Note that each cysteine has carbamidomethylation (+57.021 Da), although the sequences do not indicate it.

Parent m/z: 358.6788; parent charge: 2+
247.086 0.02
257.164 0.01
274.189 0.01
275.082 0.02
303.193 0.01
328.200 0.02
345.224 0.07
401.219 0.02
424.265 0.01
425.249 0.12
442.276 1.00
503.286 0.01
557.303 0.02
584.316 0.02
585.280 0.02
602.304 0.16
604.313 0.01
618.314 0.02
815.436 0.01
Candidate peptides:
  GGCPAVR 95%
PTMs: only the fixed ones | Chemical formula: C28H49N11O9S | Matched intensity: 93% | Bond coverage: 4 of 6 | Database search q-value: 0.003 | Species: Mus musculus | Stretches of unproven order: V6-R7
Peak labels: 442.276 is y4; 602.304 is y5; 425.249 is y4-NH3; 345.224 is y3; 275.082 is b3; 585.280 is y5-NH3; 328.200 is y3-NH3; 247.086 is a3; 424.265 is y4-H2O; 257.164 is y2-NH3; 274.189 is y2

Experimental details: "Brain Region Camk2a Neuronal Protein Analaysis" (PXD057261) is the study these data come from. Species of origin: Mus musculus. Conditions of this sample: extract: BONCAT-labelled protein enrichment (DBCO beads). Digestion was done with trypsin. Data were collected on timsTOF Pro.